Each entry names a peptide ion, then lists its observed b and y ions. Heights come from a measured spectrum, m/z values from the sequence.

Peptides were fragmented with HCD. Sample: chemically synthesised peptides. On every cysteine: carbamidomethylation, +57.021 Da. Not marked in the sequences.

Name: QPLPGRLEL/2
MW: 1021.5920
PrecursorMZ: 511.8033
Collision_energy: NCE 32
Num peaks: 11
132.102 8 y(1)
226.119 1 b(2)
294.179 2 y(5)++
339.203 4 b(3)
342.706 63 y(6)++
446.256 30 b(8)++
530.330 1 y(4)
587.351 19 y(5)
684.404 100 y(6)
797.488 38 y(7)
894.541 3 y(8)

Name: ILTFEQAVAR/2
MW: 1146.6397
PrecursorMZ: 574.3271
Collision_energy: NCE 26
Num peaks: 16
175.119 6 y(1)
227.175 39 b(2)
246.156 6 y(2)
328.223 11 b(3)
337.185 1 y(6)++
345.224 4 y(3)
410.719 3 y(7)++
416.262 8 y(4)
461.243 14 y(8)++
517.785 6 y(9)++
544.320 16 y(5)
604.334 1 b(5)
673.363 26 y(6)
820.431 28 y(7)
921.479 100 y(8)
1034.563 9 y(9)

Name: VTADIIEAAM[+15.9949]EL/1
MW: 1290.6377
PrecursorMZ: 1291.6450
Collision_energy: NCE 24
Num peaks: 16
387.187 6 b(4)
408.180 10 y(3)
479.217 10 y(4)
500.271 25 b(5)
550.254 20 y(5)
613.356 33 b(6)
679.297 73 y(6)
742.398 66 b(7)
792.381 34 y(7)
813.435 90 b(8)
884.472 100 b(9)
905.465 6 y(8)
1020.492 4 y(9)
1031.508 75 b(10)
1091.529 7 y(10)
1160.550 97 b(11)

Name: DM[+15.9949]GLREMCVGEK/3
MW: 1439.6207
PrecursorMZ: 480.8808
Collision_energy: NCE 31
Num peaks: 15
147.113 18 y(1)
263.070 6 b(2)
276.155 2 y(2)
296.642 1 y(5)++
320.091 1 b(3)
333.177 16 y(3)
432.245 10 y(4)
504.734 7 y(8)++
561.276 15 y(9)++
589.786 100 y(10)++
592.276 10 y(5)
663.304 3 y(11)++
718.319 2 b(6)
723.316 2 y(6)
852.359 2 y(7)

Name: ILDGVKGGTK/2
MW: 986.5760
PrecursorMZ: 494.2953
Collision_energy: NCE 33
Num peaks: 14
147.113 28 y(1)
227.175 14 b(2)
248.160 2 y(2)
305.182 3 y(3)
323.698 7 y(7)++
342.202 4 b(3)
362.203 21 y(4)
381.211 16 y(8)++
437.753 22 y(9)++
490.298 20 y(5)
589.367 4 y(6)
646.388 30 y(7)
761.415 100 y(8)
874.499 35 y(9)